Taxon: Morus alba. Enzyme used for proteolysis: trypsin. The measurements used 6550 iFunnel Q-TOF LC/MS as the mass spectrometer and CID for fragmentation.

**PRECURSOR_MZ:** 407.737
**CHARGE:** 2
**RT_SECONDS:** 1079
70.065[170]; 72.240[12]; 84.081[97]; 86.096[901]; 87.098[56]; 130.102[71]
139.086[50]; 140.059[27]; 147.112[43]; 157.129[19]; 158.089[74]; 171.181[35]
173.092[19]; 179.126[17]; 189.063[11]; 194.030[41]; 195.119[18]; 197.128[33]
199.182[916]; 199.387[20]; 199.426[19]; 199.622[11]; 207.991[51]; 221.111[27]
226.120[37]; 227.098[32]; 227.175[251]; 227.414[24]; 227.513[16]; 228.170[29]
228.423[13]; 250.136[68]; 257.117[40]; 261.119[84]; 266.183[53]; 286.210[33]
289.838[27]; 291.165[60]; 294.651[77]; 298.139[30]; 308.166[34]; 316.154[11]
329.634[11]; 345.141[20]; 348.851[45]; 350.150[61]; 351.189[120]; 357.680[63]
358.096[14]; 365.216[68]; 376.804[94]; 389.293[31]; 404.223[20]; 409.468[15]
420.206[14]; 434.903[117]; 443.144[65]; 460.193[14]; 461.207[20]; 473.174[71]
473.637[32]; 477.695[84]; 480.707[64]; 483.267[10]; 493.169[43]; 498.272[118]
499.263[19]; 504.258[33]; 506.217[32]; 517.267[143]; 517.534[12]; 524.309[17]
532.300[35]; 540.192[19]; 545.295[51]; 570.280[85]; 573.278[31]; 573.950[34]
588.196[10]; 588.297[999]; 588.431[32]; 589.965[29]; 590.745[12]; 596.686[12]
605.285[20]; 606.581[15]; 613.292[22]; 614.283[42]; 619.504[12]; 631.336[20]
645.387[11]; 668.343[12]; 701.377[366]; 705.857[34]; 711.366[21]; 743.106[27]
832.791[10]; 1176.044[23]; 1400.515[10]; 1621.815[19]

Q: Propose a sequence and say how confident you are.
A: ILAPEGSK (firm, 99%)

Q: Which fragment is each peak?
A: {"y6": 588.297, "a2": 199.182, "immonium L/I": 86.096, "y7": 701.377, "b2": 227.175, "immonium P": 70.065, "y5": 517.267, "y7^2": 351.189, "immonium K-NH3": 84.081, "y6-H2O": 570.280, "y6^2": 294.651, "y3": 291.165, "immonium L/I iso1": 87.098, "y1": 147.112, "int APE": 298.139, "b5": 524.309, "y4": 420.206}

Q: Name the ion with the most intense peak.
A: The ion y6 accounts for m/z 588.297: the last 6 residues (APEGSK), charge 1+.

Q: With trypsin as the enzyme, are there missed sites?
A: The peptide contains none.

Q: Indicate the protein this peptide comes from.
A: Dihydrolipoamide acetyltransferase component of pyruvate dehydrogenase complex (L484_016821, W9SF29, Morus notabilis), residues 266 to 273.

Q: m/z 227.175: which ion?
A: m/z 227.175 is assigned as b2, that is, the first 2 residues (IL), charge 1+.